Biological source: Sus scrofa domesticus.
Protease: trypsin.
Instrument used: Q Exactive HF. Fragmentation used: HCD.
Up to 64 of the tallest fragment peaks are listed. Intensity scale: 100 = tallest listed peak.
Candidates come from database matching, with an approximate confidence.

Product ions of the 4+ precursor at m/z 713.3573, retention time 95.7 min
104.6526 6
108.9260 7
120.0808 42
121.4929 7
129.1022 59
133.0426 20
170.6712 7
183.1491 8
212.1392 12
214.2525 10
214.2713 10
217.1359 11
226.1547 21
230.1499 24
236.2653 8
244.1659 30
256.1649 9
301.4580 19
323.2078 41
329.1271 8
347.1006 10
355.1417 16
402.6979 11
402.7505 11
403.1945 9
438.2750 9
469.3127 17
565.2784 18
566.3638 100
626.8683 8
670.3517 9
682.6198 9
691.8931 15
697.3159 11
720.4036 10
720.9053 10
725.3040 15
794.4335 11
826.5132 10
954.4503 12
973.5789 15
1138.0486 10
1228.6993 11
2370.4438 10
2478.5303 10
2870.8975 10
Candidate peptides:
1) TKPPC(+57.02)PIC(+57.02)PAC(+57.02)EGPGPSAFIFPPKPK: 90%
Precursor mass error: -2.3 ppm
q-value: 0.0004
Fragment assignments:
104.6526 6 ?
108.9260 7 ?
120.0808 42 Imm-F
121.4929 7 ?
129.1022 59 y1-H2O
133.0426 20 Imm-C(cam)
170.6712 7 ?
183.1491 8 ?
212.1392 12 b2-H2O
214.2525 10 ?
214.2713 10 ?
217.1359 11 ?
226.1547 21 y2-H2O
230.1499 24 b2
236.2653 8 ?
244.1659 30 y2
256.1649 9 ?
301.4580 19 ?
323.2078 41 KPP internal
329.1271 8 C(+57.02)PA internal
347.1006 10 C(+57.02)EG internal
355.1417 16 PPC(+57.02) internal
402.6979 11 ?
402.7505 11 ?
403.1945 9 PSAF internal
438.2750 9 ?
469.3127 17 y4
565.2784 18 PPC(+57.02)PI internal
566.3638 100 y5
626.8683 8 ?
670.3517 9 ?
682.6198 9 ?
691.8931 15 y13²⁺
697.3159 11 b12-H2O²⁺
720.4036 10 y14²⁺
720.9053 10 y14²⁺ M+1
725.3040 15 PPC(+57.02)PIC(+57.02) internal
794.4335 11 b7
826.5132 10 y7
954.4503 12 b8
973.5789 15 y8
1138.0486 10 ?
1228.6993 11 y11
2370.4438 10 ?
2478.5303 10 ?
2870.8975 10 ?